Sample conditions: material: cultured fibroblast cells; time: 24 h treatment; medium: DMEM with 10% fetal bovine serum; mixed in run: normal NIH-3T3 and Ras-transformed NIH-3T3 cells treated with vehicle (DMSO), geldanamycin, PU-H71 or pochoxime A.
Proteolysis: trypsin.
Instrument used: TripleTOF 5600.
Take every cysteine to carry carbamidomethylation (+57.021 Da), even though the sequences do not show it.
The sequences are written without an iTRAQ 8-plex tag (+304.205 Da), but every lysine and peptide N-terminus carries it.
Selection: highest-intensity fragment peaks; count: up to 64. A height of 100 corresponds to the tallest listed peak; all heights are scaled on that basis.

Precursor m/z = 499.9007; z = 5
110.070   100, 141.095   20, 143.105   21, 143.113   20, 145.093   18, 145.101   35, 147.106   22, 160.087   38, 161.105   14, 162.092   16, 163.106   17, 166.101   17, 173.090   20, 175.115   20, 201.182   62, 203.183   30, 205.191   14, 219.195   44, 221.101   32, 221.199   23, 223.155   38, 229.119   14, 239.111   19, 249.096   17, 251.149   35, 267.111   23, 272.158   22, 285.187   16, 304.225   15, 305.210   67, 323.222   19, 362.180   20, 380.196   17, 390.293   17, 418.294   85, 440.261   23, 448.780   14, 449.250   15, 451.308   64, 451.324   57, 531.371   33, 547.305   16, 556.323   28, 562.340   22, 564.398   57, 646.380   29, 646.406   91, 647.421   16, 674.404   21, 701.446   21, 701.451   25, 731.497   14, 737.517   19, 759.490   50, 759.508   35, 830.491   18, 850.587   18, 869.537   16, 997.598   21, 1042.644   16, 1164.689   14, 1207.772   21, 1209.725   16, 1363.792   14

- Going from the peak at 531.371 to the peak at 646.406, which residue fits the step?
  The spacing of 115.035 matches aspartate (D), whose residue mass is 115.027.

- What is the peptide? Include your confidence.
  LIDLHTNVATAVLEHIK
Confidence: 99%
Other candidates: n/a

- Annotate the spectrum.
  imm. H 110.07
internal-VAT 272.16
cleaved tag 305.21
b_1 418.29
b_5²⁺ 448.78
y_1 451.32
b_2 531.37
b_7²⁺ 556.32
y_2 564.40
b_3 646.41
y_3 701.45
a_4 731.50
b_4 759.49
y_4 830.49
b_6 997.60
y_6 1042.64

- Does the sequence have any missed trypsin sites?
  None present.

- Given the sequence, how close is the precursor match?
  Taking 499.9019 as the calculated m/z, the error equals -2.5 ppm.